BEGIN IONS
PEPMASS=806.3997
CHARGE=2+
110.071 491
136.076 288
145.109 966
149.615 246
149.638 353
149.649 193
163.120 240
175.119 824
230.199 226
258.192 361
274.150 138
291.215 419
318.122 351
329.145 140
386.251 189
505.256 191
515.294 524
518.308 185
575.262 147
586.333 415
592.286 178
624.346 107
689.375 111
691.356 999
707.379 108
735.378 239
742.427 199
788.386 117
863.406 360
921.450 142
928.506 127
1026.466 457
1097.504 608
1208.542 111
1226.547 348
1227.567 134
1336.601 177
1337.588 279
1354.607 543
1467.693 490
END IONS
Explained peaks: 175.119: y1 +R; 505.256: y4 +GLC[+57.0215]; 592.286: y5 +S; 691.356: y6 +V; 863.406: y8 +GD; 1026.466: y9 +Y; 1097.504: y10 +A; 1226.547: y11 +E; 1354.607: y12 +Q; 258.192: b1 +[+144.1021]-I; 386.251: b2 +Q; 515.294: b3 +E; 586.333: b4 +A; 921.450: b7 +YGD; 318.122: y2-NH3; 575.262: y5-NH3; 1208.542: y11-H2O; 1336.601: y12-H2O; 1337.588: y12-NH3; 230.199: a1; 329.145: internal QEA; 136.076: imm Y; 145.109: intact tag
Best hit: [+144.1021]-IQEAYGDVSGLC[+57.0215]R (0.99)
Chemical formula: C65[13C]3H110N19[15N]O23S; Calculated mass: 1610.7844 Da; Mass error: +0.3 ppm; Cleavages seen: 9 of 12; From protein: Calcium-transporting ATPase (Atp2b3, Q0VF55); Protein's organism: Mus musculus; Order not fixed by the main ion series: G6-D7, G10-C12

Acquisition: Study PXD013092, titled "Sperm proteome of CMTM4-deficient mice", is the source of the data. Organism: Mus musculus. Experimental condition: material: sperm; itraq mix: Cmtm4 knockout and wild type. The digesting enzyme was trypsin. Mass spectrometer used: Q Exactive.